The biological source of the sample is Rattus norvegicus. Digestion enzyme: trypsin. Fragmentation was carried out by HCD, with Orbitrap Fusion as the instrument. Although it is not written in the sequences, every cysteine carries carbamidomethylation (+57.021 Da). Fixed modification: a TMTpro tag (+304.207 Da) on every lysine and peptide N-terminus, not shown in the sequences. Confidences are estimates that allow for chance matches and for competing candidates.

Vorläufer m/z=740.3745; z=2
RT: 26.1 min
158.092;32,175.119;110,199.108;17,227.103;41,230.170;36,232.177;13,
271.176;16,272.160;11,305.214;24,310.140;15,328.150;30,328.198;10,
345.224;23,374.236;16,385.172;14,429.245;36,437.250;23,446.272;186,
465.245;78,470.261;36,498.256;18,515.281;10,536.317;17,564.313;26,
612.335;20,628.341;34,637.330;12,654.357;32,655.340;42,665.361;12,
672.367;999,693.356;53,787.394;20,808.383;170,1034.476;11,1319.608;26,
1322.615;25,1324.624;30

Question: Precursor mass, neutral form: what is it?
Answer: It is 1478.734 Da, since (m/z − 1.00728) × 2 gives that value.

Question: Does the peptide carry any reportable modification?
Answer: None to report.

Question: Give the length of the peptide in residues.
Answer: Number of residues: 10.

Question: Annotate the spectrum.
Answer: 175.119 = y1 +R, 345.224 = y3 +GL, 446.272 = y4 +T, 672.367 = y6 +PE, 787.394 = y7 +D, 465.245 = b1 +C, 564.313 = b2 +V, 693.356 = b3 +E, 808.383 = b4 +D, 1034.476 = b6 +PE, 158.092 = y1-NH3, 271.176 = y2-NH3, 328.198 = y3-NH3, 429.245 = y4-NH3, 654.357 = y6-H2O, 655.340 = y6-NH3, 437.250 = a1, 536.317 = a2, 665.361 = a3, 199.108 = int PE-CO, 227.103 = int PE, 272.160 = int TGL, 310.140 = int PET-H2O, 328.150 = int PET, 385.172 = int PETG, 498.256 = int PETGL, 305.214 = cleaved tag

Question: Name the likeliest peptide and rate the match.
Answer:
#1 CVEDPETGLR | confident, 99%

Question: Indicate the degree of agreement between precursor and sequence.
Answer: The theoretical value, m/z 740.3753, yields a relative error of -1.0 ppm.

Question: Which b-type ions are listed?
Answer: b1, b2, b3, b4 and b6.